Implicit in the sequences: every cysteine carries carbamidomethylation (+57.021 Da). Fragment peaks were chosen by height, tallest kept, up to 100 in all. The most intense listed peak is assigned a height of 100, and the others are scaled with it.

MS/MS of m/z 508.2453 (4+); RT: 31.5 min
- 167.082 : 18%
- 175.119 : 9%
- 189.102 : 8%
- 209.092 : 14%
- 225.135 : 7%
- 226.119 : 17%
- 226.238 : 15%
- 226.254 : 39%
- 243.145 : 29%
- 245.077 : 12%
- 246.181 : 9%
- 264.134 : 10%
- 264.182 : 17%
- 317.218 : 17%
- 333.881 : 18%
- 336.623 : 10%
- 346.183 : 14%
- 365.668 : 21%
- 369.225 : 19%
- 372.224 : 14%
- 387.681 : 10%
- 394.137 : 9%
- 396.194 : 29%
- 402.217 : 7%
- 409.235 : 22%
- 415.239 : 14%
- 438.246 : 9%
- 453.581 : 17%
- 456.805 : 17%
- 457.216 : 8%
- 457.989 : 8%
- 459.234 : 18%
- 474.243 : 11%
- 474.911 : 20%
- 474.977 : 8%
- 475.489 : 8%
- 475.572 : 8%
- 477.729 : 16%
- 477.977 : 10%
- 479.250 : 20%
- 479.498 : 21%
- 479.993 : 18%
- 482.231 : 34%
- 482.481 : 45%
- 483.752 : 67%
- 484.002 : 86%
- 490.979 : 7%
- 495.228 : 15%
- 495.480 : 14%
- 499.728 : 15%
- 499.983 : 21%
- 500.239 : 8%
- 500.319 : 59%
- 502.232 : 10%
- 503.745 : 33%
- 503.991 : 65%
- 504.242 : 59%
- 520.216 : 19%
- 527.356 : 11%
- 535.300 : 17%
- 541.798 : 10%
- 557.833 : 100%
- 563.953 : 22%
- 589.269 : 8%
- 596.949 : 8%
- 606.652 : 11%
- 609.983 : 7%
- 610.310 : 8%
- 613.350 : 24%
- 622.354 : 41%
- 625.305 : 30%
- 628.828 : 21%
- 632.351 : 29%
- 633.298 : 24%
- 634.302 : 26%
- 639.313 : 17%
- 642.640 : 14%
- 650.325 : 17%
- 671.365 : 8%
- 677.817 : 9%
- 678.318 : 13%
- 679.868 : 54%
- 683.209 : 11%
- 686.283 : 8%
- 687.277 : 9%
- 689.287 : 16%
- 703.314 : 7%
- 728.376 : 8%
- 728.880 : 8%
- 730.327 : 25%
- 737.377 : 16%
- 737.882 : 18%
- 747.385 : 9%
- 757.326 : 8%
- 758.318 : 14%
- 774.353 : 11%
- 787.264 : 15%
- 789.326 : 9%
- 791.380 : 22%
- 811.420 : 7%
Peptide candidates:
#1 NKS(ph)FDDEDSTRKPIAVK (confidence 99%)
PTMs: phosphorylation on S3; Theoretical neutral mass: 2028.9518 Da; Precursor mass error: +0.2 ppm; Intensity explained: 48%; Backbone bonds with an ion: 11 of 16; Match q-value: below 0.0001; Measured neutral mass: 2028.952 Da; Order not shown by the fragments: S3-F4, T10-K12, P13-I14, V16-K17
Annotation: [(225.14, "b2-H2O"), (226.12, "b2-NH3"), (243.15, "b2"), (246.18, "y2"), (264.18, "y5^2"), (317.22, "y3"), (333.88, "y9^3"), (336.62, "b5^2"), (372.22, "y10^3"), (394.14, "b6^2"), (415.24, "y11^3"), (453.58, "y12^3"), (456.81, "y8^2"), (459.23, "b4-H3PO4"), (483.75, "p-H3PO4^4"), (484.00, "p-H3PO4^4 iso1"), (500.32, "y9^2"), (503.75, "p-H2O^4"), (503.99, "p-NH3^4"), (504.24, "p-NH3^4 iso1"), (527.36, "y5"), (557.83, "y10^2"), (613.35, "y11-H2O^2"), (622.35, "y11^2"), (639.31, "y16^3"), (679.87, "y12^2"), (689.29, "b6-H3PO4"), (703.31, "b12-H3PO4^2"), (728.38, "y13-H2O^2"), (728.88, "y13-H2O^2 iso1"), (737.38, "y13^2"), (737.88, "y13^2 iso1"), (787.26, "b6")]

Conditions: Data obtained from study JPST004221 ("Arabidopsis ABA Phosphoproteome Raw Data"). The specimen is from Arabidopsis thaliana. Conditions of this sample: strain: Col-0; genotype: wild type; material: root; treatment: abscisic acid (ABA); dose: 50 µM; time: 0 min; extract: phosphopeptide enrichment (HAMMOC). The sample was digested using trypsin. Mass spectrometer Q Exactive, fragmentation HCD.